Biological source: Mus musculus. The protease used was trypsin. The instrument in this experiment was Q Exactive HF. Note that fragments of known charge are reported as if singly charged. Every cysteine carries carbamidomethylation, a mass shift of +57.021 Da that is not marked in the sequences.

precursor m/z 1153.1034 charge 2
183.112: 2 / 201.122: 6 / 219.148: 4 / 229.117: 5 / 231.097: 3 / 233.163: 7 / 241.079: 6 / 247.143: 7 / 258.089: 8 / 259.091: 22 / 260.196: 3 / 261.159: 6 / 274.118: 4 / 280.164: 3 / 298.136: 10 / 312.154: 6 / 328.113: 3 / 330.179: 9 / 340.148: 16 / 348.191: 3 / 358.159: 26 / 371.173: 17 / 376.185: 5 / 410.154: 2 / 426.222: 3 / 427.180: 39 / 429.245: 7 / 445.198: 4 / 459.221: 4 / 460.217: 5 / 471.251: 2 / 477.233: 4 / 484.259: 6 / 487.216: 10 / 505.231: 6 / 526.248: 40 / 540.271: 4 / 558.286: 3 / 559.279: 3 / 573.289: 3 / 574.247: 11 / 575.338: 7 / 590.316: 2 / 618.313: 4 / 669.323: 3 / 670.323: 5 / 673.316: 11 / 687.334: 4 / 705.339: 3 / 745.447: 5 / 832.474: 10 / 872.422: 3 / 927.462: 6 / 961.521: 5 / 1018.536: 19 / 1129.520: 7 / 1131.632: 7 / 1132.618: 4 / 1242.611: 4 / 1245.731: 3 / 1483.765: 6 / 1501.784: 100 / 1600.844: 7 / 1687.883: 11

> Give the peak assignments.
260.196  y2 +IK
575.338  y5 +SDI
745.447  y7 +GI
832.474  y8 +S
961.521  y9 +E
1018.536  y10 +G
1131.632  y11 +L
1501.784  y14 +PCI
1600.844  y15 +V
1687.883  y16 +S
259.091  b2 +EE
358.159  b3 +V
505.231  b4 +F
618.313  b5 +L
705.339  b6 +S
1483.765  y14-H2O
241.079  b2-H2O
340.148  b3-H2O
487.216  b4-H2O
687.334  b6-H2O
231.097  a2
477.233  a4
590.316  a5
183.112  int. LS-H2O
201.122  int. LS
219.148  int. VF-CO
229.117  int. EV
233.163  int. FL-CO
247.143  int. VF
258.089  int. PC
261.159  int. FL
330.179  int. FLS-H2O
348.191  int. FLS
371.173  int. PCI
376.185  int. EVF
484.259  int. PCIL
670.323  int. PCILGE

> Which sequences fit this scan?
* EEVFLSVPCILGESGISDIIK | 99%

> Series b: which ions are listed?
b2, b3, b4, b5 and b6.

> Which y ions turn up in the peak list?
y2, y5, y7, y8, y9, y10, y11, y14, y15 and y16.

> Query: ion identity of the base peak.
Peak m/z 1501.784 -> y14: the last 14 residues (PCILGESGISDIIK), charge 1+.